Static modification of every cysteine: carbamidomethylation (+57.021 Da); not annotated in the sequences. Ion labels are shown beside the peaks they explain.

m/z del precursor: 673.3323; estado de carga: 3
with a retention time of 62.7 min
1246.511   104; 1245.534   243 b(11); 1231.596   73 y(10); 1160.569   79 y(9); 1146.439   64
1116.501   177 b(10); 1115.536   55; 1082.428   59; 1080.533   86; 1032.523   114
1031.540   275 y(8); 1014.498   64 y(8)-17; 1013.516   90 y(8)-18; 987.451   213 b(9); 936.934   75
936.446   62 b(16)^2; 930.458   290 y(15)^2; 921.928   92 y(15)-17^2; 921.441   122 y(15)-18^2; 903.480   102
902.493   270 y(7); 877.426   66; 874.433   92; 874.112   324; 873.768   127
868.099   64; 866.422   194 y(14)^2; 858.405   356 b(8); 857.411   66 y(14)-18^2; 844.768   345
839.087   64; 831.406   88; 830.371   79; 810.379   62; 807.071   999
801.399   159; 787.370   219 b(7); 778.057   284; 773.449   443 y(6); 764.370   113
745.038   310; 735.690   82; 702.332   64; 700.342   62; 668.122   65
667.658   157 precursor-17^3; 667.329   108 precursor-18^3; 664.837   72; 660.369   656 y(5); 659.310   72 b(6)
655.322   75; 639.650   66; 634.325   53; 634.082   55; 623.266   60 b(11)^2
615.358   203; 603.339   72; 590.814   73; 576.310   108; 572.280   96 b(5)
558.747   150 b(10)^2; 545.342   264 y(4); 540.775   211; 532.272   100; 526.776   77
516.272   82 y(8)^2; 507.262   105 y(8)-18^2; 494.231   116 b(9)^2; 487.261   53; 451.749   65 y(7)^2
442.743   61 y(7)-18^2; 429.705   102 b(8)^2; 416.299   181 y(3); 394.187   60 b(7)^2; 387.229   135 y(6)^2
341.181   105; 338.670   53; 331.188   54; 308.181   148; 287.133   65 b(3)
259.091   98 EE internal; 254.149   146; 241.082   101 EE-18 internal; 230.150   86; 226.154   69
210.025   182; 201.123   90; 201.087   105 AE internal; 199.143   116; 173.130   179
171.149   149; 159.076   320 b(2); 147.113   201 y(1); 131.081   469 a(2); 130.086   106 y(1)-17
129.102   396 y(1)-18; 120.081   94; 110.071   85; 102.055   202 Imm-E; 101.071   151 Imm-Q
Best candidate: SAQERSQAEEEIDEIRK
Chance of being right: 0.99
Other candidates: -
Formula: C81H136N26O34; Theoretical neutral mass: 2016.9712 Da; Explained intensity: 54%; Bond coverage: 13 of 16; Precursor neutral mass: 2016.975 Da

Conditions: The specimen is from Homo sapiens. The sample: material: brain; extract: sarkosyl-insoluble fraction; clinical group: Parkinson's disease; method: label-free LC-MS/MS, Q Exactive Plus. For digestion, trypsin was used. The technique used to fragment the peptides was HCD.